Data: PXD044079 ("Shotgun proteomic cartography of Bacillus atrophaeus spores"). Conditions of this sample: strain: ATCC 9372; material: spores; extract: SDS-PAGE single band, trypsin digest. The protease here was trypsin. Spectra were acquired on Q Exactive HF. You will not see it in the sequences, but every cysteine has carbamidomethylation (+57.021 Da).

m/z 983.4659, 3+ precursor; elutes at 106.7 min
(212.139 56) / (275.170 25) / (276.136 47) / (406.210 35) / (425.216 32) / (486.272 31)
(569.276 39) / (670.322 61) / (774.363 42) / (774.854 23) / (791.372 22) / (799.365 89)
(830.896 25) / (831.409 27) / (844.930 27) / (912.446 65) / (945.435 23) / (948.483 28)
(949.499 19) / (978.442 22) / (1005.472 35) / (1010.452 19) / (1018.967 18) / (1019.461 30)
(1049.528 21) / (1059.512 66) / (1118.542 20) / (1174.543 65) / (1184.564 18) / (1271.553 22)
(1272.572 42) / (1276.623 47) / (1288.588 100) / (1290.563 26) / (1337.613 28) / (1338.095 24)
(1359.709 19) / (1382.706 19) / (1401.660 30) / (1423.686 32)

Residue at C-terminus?
K = lysine.

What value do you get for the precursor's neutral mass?
2947.376 Da; that is (m/z − 1.00728) times 3.

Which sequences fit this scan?
M[+15.9949]KPLPHEVTGPDNDLNDFIETYMQK
Match confidence: 0.99
Lower-ranked matches: none

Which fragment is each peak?
212.139,b2-CH4SO+
275.170,y2+
276.136,b2+
406.210,y3+
425.216,b7++
486.272,b4+
569.276,y4+
670.322,y5+
774.363,b14++
799.365,y6+
830.896,b15++
831.409,b7-H2O+
912.446,y7+
945.435,b17++
948.483,b8+
1010.452,b18-NH3++
1018.967,b18++
1019.461,b18++ 13C
1049.528,b9+
1059.512,y8+
1174.543,y9+
1271.553,y10-NH3+
1288.588,y10+
1337.613,b23++
1401.660,y11+

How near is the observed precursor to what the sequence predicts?
Compared with the calculated m/z (983.4650), the error amounts to +0.9 ppm.